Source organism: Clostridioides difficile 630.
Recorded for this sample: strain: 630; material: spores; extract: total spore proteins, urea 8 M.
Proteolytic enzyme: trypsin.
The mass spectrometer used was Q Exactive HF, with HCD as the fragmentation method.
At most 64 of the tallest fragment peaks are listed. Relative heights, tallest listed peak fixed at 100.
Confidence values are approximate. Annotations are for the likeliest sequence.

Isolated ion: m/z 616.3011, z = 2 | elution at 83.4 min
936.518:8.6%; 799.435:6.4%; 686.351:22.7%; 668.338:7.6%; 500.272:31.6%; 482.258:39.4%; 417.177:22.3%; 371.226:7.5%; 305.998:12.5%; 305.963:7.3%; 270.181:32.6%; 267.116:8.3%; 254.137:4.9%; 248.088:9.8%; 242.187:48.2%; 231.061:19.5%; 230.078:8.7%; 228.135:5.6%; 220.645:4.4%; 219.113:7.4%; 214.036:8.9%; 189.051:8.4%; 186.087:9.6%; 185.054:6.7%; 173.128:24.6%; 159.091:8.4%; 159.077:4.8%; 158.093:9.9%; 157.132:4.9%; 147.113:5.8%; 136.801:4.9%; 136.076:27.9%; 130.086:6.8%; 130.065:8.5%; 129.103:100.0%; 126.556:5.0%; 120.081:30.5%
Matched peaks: 248.088 (y2) | 270.181 (b2) | 371.226 (b3) | 500.272 (b4) | 686.351 (b5) | 799.435 (b6) | 230.078 (y2-H2O) | 231.061 (y2-NH3) | 482.258 (b4-H2O) | 668.338 (b5-H2O) | 129.103 (a1) | 242.187 (a2) | 158.093 (int NA-CO) | 186.087 (int NA) | 228.135 (int LN) | 417.177 (int TEW) | 159.091 (immonium W)
ID: [+57.0215]-VLTEWLNAND (prob. 75%); alternatively other (prob. 25%)